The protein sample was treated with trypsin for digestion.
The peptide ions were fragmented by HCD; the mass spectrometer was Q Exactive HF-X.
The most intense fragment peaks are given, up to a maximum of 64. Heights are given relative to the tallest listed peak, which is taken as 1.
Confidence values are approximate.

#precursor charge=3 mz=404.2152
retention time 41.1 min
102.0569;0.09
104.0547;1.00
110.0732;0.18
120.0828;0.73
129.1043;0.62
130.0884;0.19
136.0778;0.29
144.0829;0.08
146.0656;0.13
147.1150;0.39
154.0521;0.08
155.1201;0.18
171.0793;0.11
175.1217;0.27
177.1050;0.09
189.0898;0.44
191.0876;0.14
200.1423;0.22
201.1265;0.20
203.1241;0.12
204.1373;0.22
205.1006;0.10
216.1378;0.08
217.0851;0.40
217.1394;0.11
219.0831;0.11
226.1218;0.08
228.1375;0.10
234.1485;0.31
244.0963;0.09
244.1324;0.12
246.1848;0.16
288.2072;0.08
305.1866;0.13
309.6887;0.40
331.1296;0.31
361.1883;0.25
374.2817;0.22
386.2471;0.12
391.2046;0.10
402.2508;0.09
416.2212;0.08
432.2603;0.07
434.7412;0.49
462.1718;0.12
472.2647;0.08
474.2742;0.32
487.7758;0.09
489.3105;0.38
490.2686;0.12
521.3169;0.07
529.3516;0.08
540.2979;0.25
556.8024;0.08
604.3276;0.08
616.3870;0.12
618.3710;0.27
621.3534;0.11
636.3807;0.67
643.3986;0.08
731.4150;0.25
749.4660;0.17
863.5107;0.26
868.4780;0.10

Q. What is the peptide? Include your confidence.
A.
* MSENIFDKVK (99%)

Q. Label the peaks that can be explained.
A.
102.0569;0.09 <imm(E)>
104.0547;1.00 <imm(M)>
110.0732;0.18 <none>
120.0828;0.73 <imm(F)>
129.1043;0.62 <y1-H2O>
130.0884;0.19 <y1-NH3>
136.0778;0.29 <none>
144.0829;0.08 <none>
146.0656;0.13 <none>
147.1150;0.39 <y1>
154.0521;0.08 <none>
155.1201;0.18 <none>
171.0793;0.11 <none>
175.1217;0.27 <none>
177.1050;0.09 <none>
189.0898;0.44 <internal SE-CO>
191.0876;0.14 <a2>
200.1423;0.22 <internal NI-CO>
201.1265;0.20 <none>
203.1241;0.12 <none>
204.1373;0.22 <none>
205.1006;0.10 <none>
216.1378;0.08 <internal DK-CO>
217.0851;0.40 <internal SE>
217.1394;0.11 <none>
219.0831;0.11 <b2>
226.1218;0.08 <none>
228.1375;0.10 <internal NI>
234.1485;0.31 <none>
244.0963;0.09 <internal EN>
244.1324;0.12 <internal DK>
246.1848;0.16 <y2>
288.2072;0.08 <none>
305.1866;0.13 <none>
309.6887;0.40 <y5-H2O++>
331.1296;0.31 <internal SEN>
361.1883;0.25 <none>
374.2817;0.22 <y3>
386.2471;0.12 <none>
391.2046;0.10 <internal FDK>
402.2508;0.09 <none>
416.2212;0.08 <none>
432.2603;0.07 <y7++>
434.7412;0.49 <none>
462.1718;0.12 <b4>
472.2647;0.08 <none>
474.2742;0.32 <none>
487.7758;0.09 <y8-H2O++>
489.3105;0.38 <y4>
490.2686;0.12 <none>
521.3169;0.07 <none>
529.3516;0.08 <none>
540.2979;0.25 <y9++>
556.8024;0.08 <none>
604.3276;0.08 <none>
616.3870;0.12 <none>
618.3710;0.27 <y5-H2O>
621.3534;0.11 <none>
636.3807;0.67 <y5>
643.3986;0.08 <none>
731.4150;0.25 <none>
749.4660;0.17 <y6>
863.5107;0.26 <y7>
868.4780;0.10 <none>

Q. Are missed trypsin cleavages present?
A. The missed-cleavage count is 1, with no cut after K8.

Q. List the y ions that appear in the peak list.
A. y1, y2, y3, y4, y5, y6, y7 and y9.

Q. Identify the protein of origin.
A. Acyl carrier protein (acpA, A0A1D2KVW7, Brochothrix thermosphacta), residues 1 to 10.

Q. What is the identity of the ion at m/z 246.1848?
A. For m/z 246.1848, the assignment is y2: the last 2 residues (VK), charge 1+.